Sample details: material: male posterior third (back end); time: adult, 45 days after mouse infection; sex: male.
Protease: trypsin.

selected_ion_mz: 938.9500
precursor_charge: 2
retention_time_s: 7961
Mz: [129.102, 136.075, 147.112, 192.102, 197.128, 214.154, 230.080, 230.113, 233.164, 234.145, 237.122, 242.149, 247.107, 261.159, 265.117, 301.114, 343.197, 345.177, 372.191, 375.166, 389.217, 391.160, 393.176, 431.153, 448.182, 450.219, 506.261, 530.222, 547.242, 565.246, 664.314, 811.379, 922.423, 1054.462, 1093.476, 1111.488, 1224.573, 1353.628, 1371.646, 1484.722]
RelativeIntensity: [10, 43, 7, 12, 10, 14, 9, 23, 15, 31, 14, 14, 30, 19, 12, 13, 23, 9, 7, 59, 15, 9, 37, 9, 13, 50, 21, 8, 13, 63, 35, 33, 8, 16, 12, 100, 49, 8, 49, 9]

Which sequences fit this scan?
#1 YTQLFIGNEFVDSESK, probability 0.99

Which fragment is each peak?
- 129.102: y1-18
- 136.075: immonium Y
- 147.112: y1
- 214.154: int QL-28
- 230.113: int TQ
- 233.164: int LF-28
- 234.145: y2
- 237.122: a2
- 242.149: int QL
- 247.107: b2-18
- 261.159: int LF
- 265.117: b2
- 301.114: int GNE
- 343.197: int TQL
- 345.177: y3-18
- 375.166: b3-18
- 389.217: int QLF
- 391.160: int NEF
- 393.176: b3
- 448.182: int GNEF
- 450.219: y4
- 506.261: b4
- 565.246: y5
- 664.314: y6
- 811.379: y7
- 1054.462: y9
- 1093.476: y10-18
- 1111.488: y10
- 1224.573: y11
- 1353.628: y12-18
- 1371.646: y12
- 1484.722: y13

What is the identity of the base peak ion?
The signal at m/z 1111.488 corresponds to y10, namely the last 10 residues (GNEFVDSESK), charge 1+.

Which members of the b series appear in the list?
b2, b3 and b4.

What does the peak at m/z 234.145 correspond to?
m/z 234.145 corresponds to y2, i.e. the last 2 residues (SK), charge 1+.